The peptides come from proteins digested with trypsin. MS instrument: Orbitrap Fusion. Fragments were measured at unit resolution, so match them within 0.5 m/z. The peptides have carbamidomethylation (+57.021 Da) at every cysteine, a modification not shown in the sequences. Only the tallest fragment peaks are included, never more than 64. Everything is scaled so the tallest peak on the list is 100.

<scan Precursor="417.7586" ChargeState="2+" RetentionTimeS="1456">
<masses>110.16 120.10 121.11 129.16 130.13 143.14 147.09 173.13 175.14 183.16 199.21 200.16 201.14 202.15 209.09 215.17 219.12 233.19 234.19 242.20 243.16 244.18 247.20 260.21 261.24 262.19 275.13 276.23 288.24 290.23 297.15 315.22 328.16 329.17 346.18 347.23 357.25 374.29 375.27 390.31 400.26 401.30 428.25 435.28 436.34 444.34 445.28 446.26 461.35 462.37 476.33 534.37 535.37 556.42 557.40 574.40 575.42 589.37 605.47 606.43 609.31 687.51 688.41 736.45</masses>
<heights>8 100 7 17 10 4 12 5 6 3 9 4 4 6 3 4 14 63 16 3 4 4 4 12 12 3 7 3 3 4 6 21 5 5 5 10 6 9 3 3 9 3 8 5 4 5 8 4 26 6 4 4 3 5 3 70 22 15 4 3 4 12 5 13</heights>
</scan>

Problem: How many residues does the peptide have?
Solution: 7 residues long.

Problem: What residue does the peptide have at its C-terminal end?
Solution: That is lysine (K).

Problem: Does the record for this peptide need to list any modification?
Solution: The answer is no.

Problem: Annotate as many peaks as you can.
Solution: 574.40 is y5, 233.19 is a2, 461.35 is y4 or b4, 575.42 is b5, 129.16 is y1-H2O, 687.51 is y6, 260.21 is y2, 147.09 is y1, 261.24 is b2, 374.29 is y3 or b3, 556.42 is y5-H2O, 242.20 is y2-H2O

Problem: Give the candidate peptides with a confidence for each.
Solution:
1. FIISNLK (near certain, 99%)

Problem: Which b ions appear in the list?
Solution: b2 and b5.